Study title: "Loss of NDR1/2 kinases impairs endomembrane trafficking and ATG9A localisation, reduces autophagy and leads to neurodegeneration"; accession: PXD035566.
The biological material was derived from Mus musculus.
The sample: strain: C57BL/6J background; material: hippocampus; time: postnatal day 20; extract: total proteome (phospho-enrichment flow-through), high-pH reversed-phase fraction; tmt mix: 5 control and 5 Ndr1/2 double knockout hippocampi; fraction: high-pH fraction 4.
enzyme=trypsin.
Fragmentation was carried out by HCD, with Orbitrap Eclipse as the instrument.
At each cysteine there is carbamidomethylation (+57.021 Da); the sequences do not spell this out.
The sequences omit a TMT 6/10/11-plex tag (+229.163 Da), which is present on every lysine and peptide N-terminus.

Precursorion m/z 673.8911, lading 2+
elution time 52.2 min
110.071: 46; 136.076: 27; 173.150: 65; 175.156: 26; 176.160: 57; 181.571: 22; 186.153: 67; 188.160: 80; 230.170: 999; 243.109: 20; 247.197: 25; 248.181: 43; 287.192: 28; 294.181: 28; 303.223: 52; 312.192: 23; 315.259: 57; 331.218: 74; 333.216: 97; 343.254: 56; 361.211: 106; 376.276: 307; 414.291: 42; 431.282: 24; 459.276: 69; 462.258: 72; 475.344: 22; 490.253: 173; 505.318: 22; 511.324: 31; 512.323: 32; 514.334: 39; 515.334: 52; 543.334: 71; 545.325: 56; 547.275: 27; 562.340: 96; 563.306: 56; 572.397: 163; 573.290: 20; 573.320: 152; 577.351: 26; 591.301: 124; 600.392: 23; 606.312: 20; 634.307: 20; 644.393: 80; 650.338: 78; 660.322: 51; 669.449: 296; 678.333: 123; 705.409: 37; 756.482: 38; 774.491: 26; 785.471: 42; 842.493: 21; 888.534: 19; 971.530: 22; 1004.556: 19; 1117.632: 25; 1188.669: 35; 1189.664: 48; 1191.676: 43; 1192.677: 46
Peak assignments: 376.276 (y1 +K) | 475.344 (y2 +V) | 572.397 (y3 +P) | 669.449 (y4 +P) | 756.482 (y5 +S) | 361.211 (b1 +M) | 490.253 (b2 +E) | 591.301 (b3 +T) | 678.333 (b4 +S) | 573.290 (b3-H2O) | 660.322 (b4-H2O) | 333.216 (a1) | 462.258 (a2) | 563.306 (a3) | 650.338 (a4) | 294.181 (internal-PPV) | 230.170 (whole tag)
Peptide candidates:
- METSPPVK	firm
PTMs: only the fixed ones
Theoretical neutral mass: 1345.7681 Da
Bonds covered: 7 of 7
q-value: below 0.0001
Source protein: Versican core protein (Vcan, Q62059)
Measured neutral mass: 1345.768 Da
Order not fixed by the main ion series: none
Looks chimeric with: TQNVLGEK (2+), giving 459.276 (b2) | 505.318 (y2) | 562.340 (y3) | 573.320 (b3) | 774.491 (y5) | 785.471 (b5) | 842.493 (b6) | 888.534 (y6) | 971.530 (b7)